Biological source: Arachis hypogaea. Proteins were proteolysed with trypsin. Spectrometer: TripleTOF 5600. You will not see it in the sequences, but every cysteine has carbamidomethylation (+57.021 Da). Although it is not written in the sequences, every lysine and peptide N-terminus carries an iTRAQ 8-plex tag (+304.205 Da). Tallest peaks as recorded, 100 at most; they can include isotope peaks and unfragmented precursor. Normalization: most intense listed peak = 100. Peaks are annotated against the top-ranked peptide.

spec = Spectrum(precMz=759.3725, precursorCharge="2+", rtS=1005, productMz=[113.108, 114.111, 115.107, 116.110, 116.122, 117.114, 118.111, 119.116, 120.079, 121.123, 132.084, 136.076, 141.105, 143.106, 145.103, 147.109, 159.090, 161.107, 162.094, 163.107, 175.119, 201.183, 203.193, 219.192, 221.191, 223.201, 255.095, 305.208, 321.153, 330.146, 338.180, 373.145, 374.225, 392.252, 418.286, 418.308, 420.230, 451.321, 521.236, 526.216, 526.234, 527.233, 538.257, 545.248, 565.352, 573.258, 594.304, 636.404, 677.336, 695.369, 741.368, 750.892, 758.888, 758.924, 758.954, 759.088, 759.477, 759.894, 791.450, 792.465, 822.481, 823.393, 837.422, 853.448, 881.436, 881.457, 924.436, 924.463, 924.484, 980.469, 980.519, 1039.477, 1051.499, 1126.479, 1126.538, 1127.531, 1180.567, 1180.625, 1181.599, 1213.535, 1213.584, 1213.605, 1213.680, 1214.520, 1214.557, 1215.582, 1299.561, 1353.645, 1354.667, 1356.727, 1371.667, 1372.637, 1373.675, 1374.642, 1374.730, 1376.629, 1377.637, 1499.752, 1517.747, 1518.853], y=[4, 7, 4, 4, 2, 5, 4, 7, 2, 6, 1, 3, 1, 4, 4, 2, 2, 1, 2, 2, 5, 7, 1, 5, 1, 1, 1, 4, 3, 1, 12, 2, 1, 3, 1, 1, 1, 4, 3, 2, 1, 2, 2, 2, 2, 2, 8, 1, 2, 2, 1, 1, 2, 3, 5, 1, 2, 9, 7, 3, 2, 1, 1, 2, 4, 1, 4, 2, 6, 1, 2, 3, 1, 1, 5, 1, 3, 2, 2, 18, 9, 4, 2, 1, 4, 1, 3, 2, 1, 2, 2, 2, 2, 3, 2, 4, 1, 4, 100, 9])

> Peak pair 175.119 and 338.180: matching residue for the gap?
The residue matching the gap of 163.061 is tyrosine (Y), residue mass 163.063.

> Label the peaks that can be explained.
175.12,y1+ +R
338.18,y2+ +Y
538.26,y4+ +AE
924.46,y7+ +TWV
1039.48,y8+ +D
1126.54,y9+ +S
392.25,b1+ +S
594.30,b3+ +SD
881.44,b5+ +TW
980.52,b6+ +V
1180.57,b8+ +AE
321.15,y2-NH3+
521.24,y4-NH3+
677.34,b4-H2O+
1517.75,p+
136.08,Y immonium
159.09,W immonium
113.11,tag reporter
114.11,tag reporter
115.11,tag reporter
116.11,tag reporter
116.12,tag reporter
117.11,tag reporter
118.11,tag reporter
119.12,tag reporter

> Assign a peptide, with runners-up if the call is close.
#1 SSDTWVAEYR, firm, 99%

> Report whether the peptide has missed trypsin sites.
None were missed.